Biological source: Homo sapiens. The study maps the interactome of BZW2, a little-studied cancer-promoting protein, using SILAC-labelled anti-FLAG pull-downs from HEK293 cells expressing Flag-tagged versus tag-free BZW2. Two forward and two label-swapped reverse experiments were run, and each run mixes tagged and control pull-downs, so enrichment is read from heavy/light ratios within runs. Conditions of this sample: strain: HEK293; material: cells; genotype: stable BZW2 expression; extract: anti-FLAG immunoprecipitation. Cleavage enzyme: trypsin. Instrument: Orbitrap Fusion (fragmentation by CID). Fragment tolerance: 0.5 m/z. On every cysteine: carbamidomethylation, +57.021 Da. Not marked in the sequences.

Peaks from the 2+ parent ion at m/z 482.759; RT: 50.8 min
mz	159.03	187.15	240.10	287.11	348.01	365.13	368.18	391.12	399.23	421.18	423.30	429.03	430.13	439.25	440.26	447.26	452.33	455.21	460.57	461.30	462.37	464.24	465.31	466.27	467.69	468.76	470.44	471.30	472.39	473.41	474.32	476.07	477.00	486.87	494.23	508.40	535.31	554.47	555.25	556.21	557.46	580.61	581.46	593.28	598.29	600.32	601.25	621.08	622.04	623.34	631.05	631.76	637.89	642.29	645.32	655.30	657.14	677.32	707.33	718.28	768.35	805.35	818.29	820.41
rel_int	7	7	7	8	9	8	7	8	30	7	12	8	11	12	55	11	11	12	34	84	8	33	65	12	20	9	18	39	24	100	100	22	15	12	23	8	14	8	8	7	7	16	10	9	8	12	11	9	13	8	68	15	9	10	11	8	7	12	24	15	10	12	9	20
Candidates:
* (carb)-TINVEFAK, probability 90%
Mods: carbamylation on the N-terminus
Formula: C43H69N11O14
Monoisotopic mass: 963.5025 Da
Matched intensity: 20%
Bond coverage: 6 of 7
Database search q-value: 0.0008
Source protein: RNA-binding protein 10 (RBM10, P98175)
Residues: 376-383
Stretches of unproven order: F6-A7
Ion assignments: b2-H2O+ at 240.10; y3+ at 365.13; b4+ at 471.30; parent-H2O++ at 473.41; y4+ at 494.23; y5+ at 593.28; b5+ at 600.32; y6+ at 707.33; b7+ at 818.29; y7+ at 820.41